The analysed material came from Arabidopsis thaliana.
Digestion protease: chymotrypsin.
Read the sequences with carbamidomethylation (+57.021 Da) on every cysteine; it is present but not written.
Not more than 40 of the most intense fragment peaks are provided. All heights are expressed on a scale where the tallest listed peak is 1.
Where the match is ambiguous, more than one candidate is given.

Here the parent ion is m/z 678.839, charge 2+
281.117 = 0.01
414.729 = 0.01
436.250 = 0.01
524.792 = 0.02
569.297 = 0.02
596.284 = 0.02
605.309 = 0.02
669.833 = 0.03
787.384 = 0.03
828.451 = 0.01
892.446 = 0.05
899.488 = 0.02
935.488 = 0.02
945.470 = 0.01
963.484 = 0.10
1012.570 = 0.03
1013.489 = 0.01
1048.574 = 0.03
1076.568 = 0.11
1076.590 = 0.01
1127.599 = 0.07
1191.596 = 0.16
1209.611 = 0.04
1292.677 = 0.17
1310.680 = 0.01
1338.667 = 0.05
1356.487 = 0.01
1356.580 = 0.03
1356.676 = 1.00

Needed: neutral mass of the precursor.
1355.663 Da, where the mass equals 2 times (m/z − 1.00728).

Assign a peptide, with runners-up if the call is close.
HKRM(+15.99)PPEAIDF
Posterior probability: 0.99

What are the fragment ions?
281.117 y2
569.297 b4
892.446 b7
963.484 b8
1076.568 b9
1191.596 b10
828.451 b7-CH4SO
899.488 b8-CH4SO
945.470 b8-H2O
1012.570 b9-CH4SO
1127.599 b10-CH4SO
935.488 a8
1048.574 a9
669.833 prec-H2O(2+)
1356.676 prec

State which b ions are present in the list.
b4, b7, b8, b9 and b10.

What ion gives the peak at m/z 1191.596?
m/z 1191.596: b10, the first 10 residues (HKRMPPEAID), charge 1+.